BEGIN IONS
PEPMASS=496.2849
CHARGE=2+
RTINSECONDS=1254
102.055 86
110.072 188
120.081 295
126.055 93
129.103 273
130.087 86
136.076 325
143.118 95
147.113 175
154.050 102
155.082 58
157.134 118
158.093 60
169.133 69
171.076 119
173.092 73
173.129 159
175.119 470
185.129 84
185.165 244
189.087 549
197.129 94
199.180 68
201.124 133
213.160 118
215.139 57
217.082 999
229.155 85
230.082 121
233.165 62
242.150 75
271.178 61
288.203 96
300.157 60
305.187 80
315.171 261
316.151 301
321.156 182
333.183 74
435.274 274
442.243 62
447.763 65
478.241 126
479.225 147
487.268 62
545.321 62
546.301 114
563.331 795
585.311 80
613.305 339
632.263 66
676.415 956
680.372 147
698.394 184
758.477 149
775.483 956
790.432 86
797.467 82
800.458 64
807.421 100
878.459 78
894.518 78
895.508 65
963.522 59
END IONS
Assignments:
ion	m/z
b2	217.082
y5	676.415
y6	775.483
y4	563.331
a2	189.087
y1	175.119
b3	316.151
immonium F	120.081
y3	435.274
VI-CO internal	185.165
VI internal	213.160
y4-NH3	546.301
y2	288.203
immonium E	102.055
IQ internal	242.150
y4-H2O	545.321
y2-NH3	271.178
y1-NH3	158.093
Candidates, best first:
1. SEVIQFIR (high, 90%)
Modifications: none; Error: +5.5 ppm; Explained intensity: 55%; Bonds covered: 6 of 7; Species: Vibrio cholerae; Precursor neutral mass: 990.555 Da; Order not shown by the fragments: S1-E2

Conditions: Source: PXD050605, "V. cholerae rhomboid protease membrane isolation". Species of origin: Vibrio cholerae O1 biovar El Tor str. N16961. Sample conditions: strain: N16961; material: membrane fraction; fraction: gel band 10. Protease for the digest: trypsin. MS instrument: Orbitrap Fusion Lumos.